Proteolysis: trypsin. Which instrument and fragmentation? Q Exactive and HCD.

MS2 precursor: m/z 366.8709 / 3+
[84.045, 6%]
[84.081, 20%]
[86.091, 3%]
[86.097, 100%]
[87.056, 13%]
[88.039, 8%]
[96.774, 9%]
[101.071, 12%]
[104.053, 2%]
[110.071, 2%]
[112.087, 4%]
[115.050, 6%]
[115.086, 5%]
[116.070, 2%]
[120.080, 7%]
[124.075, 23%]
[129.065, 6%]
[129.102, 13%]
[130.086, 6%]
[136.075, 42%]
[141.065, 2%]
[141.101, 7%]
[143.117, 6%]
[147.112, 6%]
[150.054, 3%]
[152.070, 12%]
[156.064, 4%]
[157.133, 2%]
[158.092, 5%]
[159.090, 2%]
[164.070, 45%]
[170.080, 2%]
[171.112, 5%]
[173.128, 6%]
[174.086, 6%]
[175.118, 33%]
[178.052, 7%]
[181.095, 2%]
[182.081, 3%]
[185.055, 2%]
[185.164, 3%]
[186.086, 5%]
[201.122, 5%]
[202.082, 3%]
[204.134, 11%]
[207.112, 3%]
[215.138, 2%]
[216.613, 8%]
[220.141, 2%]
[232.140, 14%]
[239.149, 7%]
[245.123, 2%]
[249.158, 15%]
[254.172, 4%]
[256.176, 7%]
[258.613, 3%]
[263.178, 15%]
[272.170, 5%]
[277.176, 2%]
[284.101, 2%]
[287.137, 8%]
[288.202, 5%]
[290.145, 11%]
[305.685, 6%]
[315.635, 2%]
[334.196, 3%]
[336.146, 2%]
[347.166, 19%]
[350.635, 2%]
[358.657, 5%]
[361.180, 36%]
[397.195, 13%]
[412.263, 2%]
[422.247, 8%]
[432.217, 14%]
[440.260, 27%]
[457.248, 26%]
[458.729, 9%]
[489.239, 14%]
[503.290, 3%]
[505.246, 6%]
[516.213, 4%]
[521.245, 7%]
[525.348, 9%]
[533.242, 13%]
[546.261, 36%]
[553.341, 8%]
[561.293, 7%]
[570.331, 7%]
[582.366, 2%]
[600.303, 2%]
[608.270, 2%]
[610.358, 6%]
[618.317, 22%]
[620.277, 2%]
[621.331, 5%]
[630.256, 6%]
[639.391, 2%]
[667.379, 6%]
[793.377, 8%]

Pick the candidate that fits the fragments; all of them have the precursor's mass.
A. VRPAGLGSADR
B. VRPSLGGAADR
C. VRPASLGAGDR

B, that is, VRPSLGGAADR. b and y ions that find a matching peak: 7 for A, 17 for B and 5 for C.

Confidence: 99%
Marked peaks:
86.097  L/I immonium
88.039  D immonium
112.087  R-17 immonium
120.080  b2-17^2
158.092  y1-17
175.118  y1
181.095  y3^2
186.086  internal GGA
216.613  y4^2
239.149  b2-17
245.123  y5^2
256.176  b2
277.176  b5^2
290.145  y2
305.685  b6^2
334.196  b7^2
361.180  y3
412.263  a4
422.247  b4-18
432.217  y4
440.260  b4
489.239  y5
525.348  a5
546.261  y6
553.341  b5
582.366  a6
610.358  b6
639.391  a7
667.379  b7